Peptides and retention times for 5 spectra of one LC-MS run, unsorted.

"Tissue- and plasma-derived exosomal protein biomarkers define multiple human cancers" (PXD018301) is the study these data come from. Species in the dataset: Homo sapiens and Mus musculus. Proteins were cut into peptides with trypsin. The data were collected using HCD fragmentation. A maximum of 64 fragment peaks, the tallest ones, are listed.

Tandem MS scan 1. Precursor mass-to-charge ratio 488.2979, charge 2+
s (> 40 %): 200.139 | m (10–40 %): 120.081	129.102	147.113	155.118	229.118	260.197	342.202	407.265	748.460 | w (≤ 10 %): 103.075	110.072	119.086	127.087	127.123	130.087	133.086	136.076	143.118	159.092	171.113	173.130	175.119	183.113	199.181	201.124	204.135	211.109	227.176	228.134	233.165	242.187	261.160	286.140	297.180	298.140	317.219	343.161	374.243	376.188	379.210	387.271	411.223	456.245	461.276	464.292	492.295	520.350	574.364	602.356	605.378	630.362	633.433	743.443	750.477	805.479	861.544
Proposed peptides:
1. [Carbamidomethyl]-GLDLLFLK, highly likely, 85%
Matched peaks: y1 = 147.113, y2 = 260.197, y3 = 407.265, y4 = 520.350, y5 = 633.433, y5(2+) = 317.219, y6 = 748.460, y7 = 861.544, b2 = 228.134, b3 = 343.161, b4 = 456.245, y1-H2O = 129.102, y1-NH3 = 130.087, y2-H2O = 242.187, a2 = 200.139, int(LL-CO) = 199.181, int(LD-CO) = 201.124, int(LL) = 227.176, int(LD) = 229.118, int(LF-CO) = 233.165, int(LF) = 261.160, int(LDL) = 342.202, int(LLF) = 374.243, F immonium = 120.081
Elution time: 68.7 minutes

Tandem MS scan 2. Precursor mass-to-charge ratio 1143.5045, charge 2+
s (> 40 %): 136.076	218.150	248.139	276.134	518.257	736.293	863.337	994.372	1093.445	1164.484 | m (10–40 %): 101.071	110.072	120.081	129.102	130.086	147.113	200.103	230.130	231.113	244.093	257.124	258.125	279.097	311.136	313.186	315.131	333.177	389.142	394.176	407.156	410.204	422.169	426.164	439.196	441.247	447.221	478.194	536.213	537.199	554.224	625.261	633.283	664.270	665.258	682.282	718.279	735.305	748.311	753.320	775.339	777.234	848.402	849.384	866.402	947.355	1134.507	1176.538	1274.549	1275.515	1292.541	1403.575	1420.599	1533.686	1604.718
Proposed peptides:
1. QFYDQALQQAVMDDDANN[Deamidated]AK, almost certain, 98%
Matched peaks: y1 = 147.113, y2 = 218.150, y3 = 333.177, y4 = 447.221, y5 = 518.257, y6 = 633.283, y7 = 748.311, y8 = 863.337, y9 = 994.372, y10 = 1093.445, y11 = 1164.484, y12 = 1292.541, y13 = 1420.599, y14 = 1533.686, y15 = 1604.718, b2 = 276.134, b3 = 439.196, b4 = 554.224, b5 = 682.282, b6 = 753.320, b7 = 866.402, y1-H2O = 129.102, y1-NH3 = 130.086, y12-NH3 = 1275.515, y13-NH3 = 1403.575, b2-H2O = 258.125, b3-NH3 = 422.169, b4-H2O = 536.213, b4-NH3 = 537.199, b5-H2O = 664.270, b5-NH3 = 665.258, b6-H2O = 735.305, b6-NH3 = 736.293, b7-NH3 = 849.384, b10-NH3 = 1176.538, a1 = 101.071, a2 = 248.139, int(QA) = 200.103, int(DQ) = 244.093, int(QQ) = 257.124, int(YD) = 279.097, int(FY) = 311.136, int(QAL) = 313.186, int(DQA) = 315.131, int(YDQ) = 407.156, int(FYD) = 426.164, int(QALQ) = 441.247, int(YDQA) = 478.194, F immonium = 120.081, Y immonium = 136.076
Elution time: 54.8 minutes

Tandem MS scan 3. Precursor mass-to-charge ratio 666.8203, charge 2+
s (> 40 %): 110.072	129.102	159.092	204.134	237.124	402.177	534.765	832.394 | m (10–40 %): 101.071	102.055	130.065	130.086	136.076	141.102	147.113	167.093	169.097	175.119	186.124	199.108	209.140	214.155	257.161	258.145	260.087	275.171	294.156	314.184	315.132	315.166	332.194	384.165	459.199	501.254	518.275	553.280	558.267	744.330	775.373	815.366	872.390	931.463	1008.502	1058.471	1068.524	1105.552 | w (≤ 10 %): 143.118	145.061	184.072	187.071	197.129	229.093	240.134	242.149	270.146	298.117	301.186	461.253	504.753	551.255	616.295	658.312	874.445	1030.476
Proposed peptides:
1. TYHVGE[Carbamidomethyl]QWQK, highly likely, 90%
Matched peaks: y1 = 147.113, y2 = 275.171, y3 = 461.253, y5 = 775.373, y6 = 832.394, y7 = 931.463, y8 = 1068.524, y8(2+) = 534.765, y9(2+) = 616.295, b3 = 402.177, b5 = 558.267, b6 = 744.330, b7 = 872.390, b8 = 1058.471, y1-H2O = 129.102, y1-NH3 = 130.086, y2-H2O = 257.161, y2-NH3 = 258.145, y6-NH3 = 815.366, b3-H2O = 384.165, a2 = 237.124, a8 = 1030.476, precursor-NH3(2+) = 658.312, int(HVG) = 294.156, int(E[Carbamidomethyl]Q) = 315.132, Q immonium = 101.071, H immonium = 110.072, Y immonium = 136.076, W immonium = 159.092
Elution time: 24.2 minutes

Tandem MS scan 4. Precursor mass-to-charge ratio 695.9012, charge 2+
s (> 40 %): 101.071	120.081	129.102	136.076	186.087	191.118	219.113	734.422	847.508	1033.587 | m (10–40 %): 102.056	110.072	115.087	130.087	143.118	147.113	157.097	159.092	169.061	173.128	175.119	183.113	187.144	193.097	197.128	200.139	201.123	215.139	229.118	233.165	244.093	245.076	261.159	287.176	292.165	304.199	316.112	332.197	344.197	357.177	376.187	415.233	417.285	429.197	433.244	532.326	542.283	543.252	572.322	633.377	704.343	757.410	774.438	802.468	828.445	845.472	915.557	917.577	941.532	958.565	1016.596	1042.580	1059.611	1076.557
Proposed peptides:
1. AFLTLAEDILR[Deamidated]K, highly likely, 90%
Matched peaks: y1 = 147.113, y2 = 304.199, y3 = 417.285, y6 = 774.438, y7 = 845.472, y8 = 958.565, y9 = 1059.611, b2 = 219.113, b3 = 332.197, b4 = 433.244, y1-H2O = 129.102, y1-NH3 = 130.087, y6-NH3 = 757.410, y7-NH3 = 828.445, y8-NH3 = 941.532, y9-NH3 = 1042.580, b4-H2O = 415.233, a2 = 191.118, int(AED) = 316.112, int(LAED) = 429.197, E immonium = 102.056, F immonium = 120.081
Elution time: 76.3 minutes

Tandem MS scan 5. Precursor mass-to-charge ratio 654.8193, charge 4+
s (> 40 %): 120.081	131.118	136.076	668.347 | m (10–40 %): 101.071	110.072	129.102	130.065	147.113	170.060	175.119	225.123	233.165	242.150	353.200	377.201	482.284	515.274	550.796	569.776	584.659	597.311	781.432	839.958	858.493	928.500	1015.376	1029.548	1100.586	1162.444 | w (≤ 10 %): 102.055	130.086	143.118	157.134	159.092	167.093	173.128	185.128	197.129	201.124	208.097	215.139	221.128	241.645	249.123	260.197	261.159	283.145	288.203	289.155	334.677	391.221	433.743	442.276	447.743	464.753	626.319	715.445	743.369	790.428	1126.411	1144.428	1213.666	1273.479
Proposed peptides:
1. LQEGYDHSYYFIATFIADH[Carbamidomethyl]IR, highly likely, 90%
Matched peaks: y1 = 175.119, y2 = 288.203, y3 = 482.284, y3(2+) = 241.645, y4 = 597.311, y5 = 668.347, y5(2+) = 334.677, y6 = 781.432, y6(2+) = 391.221, y7 = 928.500, y7(2+) = 464.753, y8 = 1029.548, y8(2+) = 515.274, y9 = 1100.586, y9(2+) = 550.796, y10 = 1213.666, b2 = 242.150, b2-NH3 = 225.123, int(IA-CO) = 157.134, int(IA) = 185.128, int(TF-CO) = 221.128, int(FI-CO) = 233.165, int(TF) = 249.123, int(FI) = 261.159, Q immonium = 101.071, E immonium = 102.055, H immonium = 110.072, F immonium = 120.081, Y immonium = 136.076
Elution time: 80.7 minutes